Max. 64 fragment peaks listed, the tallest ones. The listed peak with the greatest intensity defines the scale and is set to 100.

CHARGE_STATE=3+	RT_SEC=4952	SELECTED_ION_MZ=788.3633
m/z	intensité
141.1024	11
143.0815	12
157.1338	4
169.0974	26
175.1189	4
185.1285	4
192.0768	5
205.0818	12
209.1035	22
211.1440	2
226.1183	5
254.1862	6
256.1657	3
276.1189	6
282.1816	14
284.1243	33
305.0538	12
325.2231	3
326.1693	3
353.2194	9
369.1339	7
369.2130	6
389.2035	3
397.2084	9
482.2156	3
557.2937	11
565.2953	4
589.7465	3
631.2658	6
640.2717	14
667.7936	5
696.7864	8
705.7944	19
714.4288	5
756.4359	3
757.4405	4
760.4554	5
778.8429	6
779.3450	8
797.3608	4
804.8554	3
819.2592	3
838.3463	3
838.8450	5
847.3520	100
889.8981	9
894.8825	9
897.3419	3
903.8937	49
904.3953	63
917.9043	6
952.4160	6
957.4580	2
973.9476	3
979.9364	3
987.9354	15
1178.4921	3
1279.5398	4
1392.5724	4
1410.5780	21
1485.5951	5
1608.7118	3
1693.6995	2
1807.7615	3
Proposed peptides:
  AHC(cam)LSEVEHDTMPADLPAIAAD (prob. 99%)
Calculated monoisotopic mass: 2362.0569 Da
Source protein: Albumin (Alb, P07724)
Protein positions: 311-332
Taxon: Mus musculus
Peak assignments:
141.10,internal PA-CO
143.08,internal AA
157.13,internal AI-CO
169.10,internal PA
185.13,internal AI
205.08,y2
209.10,b2
211.14,internal LP
256.17,internal AIA
276.12,y3
282.18,internal LPA
284.12,internal PAD
326.17,internal DLP
353.22,internal PAIA
369.13,b3
389.20,y4
397.21,internal PADL
482.22,b4
557.29,y6
565.30,internal PADLPA
589.75,b10^2+
631.27,b11-H2O^2+
640.27,b11^2+
696.79,b12-H2O^2+
705.79,b12^2+
779.35,b7-H2O
797.36,b7
838.35,b15-H2O^2+
838.85,b15-H2O^2+ 13C
847.35,b15^2+
894.88,b16-H2O^2+
903.89,b16^2+
904.40,b16^2+ 13C
952.42,b17^2+
987.94,b18^2+
1178.49,b10
1279.54,b11
1392.57,b12-H2O
1410.58,b12
1693.70,b15

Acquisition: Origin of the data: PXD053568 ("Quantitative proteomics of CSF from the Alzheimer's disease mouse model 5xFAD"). Sample: Mus musculus. Sample conditions: material: cerebrospinal fluid. Digested with trypsin. Note that the data were acquired on Q Exactive HF with HCD fragmentation.